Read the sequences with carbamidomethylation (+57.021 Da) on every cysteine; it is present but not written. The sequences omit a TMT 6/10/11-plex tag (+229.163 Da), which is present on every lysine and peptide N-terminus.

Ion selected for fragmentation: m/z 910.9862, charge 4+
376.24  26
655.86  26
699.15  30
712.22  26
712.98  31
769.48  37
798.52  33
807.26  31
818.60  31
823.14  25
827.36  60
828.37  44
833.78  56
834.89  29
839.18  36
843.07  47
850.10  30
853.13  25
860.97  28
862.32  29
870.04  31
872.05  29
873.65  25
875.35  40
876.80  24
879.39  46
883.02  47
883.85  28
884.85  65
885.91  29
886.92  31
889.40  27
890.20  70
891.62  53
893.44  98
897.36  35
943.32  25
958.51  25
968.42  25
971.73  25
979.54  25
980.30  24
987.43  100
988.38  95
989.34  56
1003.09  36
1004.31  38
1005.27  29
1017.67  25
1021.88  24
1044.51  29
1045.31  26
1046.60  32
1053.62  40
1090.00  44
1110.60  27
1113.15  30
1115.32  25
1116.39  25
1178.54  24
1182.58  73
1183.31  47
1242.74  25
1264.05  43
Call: EQVLQPVSAELLELDIQEVYQPGSVLDFPR
Match confidence: probable
Molecular formula: C162[13C]4H263N38[15N]O52
Calculated monoisotopic mass: 3639.9239 Da
Explained intensity: 20%
Bond coverage: 8 of 29
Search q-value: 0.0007
Precursor neutral mass: 3639.916 Da
Order not fixed by the main ion series: E1-L4, P6-S8, A9-I16, Q17-V19, G23-R30
Assigned peaks:
699.15 → b4+
827.36 → b5+
890.20 → y8+
979.54 → y17-H2O++
987.43 → y9+
1004.31 → b16++
1110.60 → b8+
1115.32 → y10+
1182.58 → b19++
1264.05 → b20++

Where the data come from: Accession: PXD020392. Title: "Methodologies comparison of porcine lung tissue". This one is from Sus scrofa domesticus. Sample conditions: material: lung tissue; tmt mix: control and hydrogen sulfide inhalation lung samples; fraction: fraction 4. Digestion of the proteins employed trypsin. The peptide ions were fragmented by CID; the mass spectrometer was Orbitrap Fusion Lumos. Fragment masses are of low resolution, good to about 0.5 m/z.